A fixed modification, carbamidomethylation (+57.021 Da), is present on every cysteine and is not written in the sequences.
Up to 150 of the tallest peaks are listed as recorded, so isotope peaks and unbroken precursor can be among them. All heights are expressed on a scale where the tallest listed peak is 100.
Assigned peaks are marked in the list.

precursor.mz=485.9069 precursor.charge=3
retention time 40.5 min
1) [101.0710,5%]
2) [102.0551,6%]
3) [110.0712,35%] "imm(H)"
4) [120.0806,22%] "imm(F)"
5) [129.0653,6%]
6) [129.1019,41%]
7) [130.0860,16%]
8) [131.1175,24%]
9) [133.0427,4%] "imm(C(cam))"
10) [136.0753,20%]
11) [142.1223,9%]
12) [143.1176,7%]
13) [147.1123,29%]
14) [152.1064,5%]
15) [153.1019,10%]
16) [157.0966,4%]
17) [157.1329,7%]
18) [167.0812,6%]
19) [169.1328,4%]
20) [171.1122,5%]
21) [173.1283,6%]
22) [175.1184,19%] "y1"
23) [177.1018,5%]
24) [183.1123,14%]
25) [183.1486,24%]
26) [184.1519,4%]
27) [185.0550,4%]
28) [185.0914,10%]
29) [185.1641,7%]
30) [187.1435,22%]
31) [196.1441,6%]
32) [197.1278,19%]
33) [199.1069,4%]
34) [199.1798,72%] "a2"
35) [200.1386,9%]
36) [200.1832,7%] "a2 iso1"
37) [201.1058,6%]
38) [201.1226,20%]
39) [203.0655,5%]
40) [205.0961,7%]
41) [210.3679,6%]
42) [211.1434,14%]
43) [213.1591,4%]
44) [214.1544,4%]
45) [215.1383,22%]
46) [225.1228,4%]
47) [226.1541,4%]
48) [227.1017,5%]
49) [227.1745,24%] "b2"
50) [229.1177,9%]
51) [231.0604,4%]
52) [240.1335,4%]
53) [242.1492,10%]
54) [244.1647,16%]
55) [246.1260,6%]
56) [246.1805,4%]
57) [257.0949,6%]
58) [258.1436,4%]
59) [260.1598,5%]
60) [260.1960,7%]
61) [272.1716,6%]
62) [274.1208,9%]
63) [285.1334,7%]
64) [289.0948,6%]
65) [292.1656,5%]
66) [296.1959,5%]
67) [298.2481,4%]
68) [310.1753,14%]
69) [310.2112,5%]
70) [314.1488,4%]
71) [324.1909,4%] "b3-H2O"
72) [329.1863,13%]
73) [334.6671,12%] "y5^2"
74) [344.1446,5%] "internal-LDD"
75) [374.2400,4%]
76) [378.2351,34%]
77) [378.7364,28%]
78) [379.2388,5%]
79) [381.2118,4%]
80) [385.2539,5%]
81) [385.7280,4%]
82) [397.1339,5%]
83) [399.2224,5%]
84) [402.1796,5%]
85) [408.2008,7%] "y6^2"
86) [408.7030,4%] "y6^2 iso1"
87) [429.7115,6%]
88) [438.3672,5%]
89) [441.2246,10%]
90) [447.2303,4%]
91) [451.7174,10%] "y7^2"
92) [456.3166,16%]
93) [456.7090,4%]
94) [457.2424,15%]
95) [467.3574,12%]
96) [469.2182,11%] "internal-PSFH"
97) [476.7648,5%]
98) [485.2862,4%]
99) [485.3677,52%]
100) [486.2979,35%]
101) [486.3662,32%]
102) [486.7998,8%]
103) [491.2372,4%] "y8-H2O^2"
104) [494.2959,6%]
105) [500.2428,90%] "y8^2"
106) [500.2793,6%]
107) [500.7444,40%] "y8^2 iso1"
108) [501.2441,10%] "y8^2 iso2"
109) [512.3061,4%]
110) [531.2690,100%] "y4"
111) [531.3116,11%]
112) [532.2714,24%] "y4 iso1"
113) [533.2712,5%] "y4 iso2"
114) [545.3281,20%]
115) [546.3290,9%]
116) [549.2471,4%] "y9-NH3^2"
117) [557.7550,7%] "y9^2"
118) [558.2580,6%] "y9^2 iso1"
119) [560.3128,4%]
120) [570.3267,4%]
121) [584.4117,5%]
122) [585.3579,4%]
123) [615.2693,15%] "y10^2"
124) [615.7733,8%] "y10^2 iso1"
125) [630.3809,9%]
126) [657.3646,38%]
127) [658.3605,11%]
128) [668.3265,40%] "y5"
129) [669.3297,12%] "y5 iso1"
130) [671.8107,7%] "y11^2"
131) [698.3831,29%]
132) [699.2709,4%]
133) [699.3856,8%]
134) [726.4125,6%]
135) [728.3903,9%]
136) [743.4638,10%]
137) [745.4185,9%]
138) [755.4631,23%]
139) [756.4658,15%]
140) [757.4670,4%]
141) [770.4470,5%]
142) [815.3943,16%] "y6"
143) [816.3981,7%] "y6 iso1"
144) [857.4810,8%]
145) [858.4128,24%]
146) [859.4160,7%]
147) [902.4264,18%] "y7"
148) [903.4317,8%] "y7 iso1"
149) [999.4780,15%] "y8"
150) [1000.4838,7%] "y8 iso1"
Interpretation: LLDDPSFHPCVR
Match confidence: 0.99
Other possibilities: none
PTMs: only the fixed ones; Molecular formula: C64H98N18O19S; Intensity explained: 36%; Cleavages seen: 9 of 11; Measured neutral mass: 1454.699 Da

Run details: Origin (species): Actinia fragacea. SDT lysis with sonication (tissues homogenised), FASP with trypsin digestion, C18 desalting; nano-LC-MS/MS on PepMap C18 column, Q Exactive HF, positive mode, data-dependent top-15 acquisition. Experimental condition: material: nematocysts; extract: SDT buffer protein extract, trypsin digest. Proteins were subjected to digestion with trypsin. Instrument | Q Exactive HF.